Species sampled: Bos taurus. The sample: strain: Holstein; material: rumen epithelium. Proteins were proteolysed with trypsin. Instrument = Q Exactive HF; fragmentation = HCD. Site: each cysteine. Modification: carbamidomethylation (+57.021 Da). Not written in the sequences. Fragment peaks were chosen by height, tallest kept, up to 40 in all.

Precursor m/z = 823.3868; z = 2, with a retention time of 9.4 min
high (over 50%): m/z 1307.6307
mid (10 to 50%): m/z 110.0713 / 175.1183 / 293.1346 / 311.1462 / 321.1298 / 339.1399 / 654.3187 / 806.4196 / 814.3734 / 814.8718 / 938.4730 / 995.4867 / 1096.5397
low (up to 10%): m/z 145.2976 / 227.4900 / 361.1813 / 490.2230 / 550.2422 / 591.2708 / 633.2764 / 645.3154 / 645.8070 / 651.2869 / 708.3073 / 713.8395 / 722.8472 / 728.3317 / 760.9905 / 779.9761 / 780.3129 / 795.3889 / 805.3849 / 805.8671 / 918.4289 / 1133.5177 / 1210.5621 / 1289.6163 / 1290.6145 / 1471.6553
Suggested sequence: GGSHPNTGPLHTEADR (near certain)
Modifications: none; Formula: C67H104N24O25; Calculated mass: 1644.7604 Da; Precursor mass error: -0.8 ppm; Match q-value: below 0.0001; Measured neutral mass: 1644.759 Da
Assignments: imm H at 110.0713, y1 at 175.1183, a4 at 311.1462, b4-H2O at 321.1298, b4 at 339.1399, y3 at 361.1813, y4 at 490.2230, b6 at 550.2422, y5 at 591.2708, b7-H2O at 633.2764, y12-H2O^2 at 645.3154, y12-NH3^2 at 645.8070, b7 at 651.2869, y12^2 at 654.3187, b8 at 708.3073, y13-H2O^2 at 713.8395, y13^2 at 722.8472, y6 at 728.3317, parent-H2O^2 at 814.3734, parent-NH3^2 at 814.8718, b10 at 918.4289, y8 at 938.4730, y9 at 995.4867, y10 at 1096.5397, y11 at 1210.5621, y12-H2O at 1289.6163, y12-NH3 at 1290.6145, y12 at 1307.6307, b15 at 1471.6553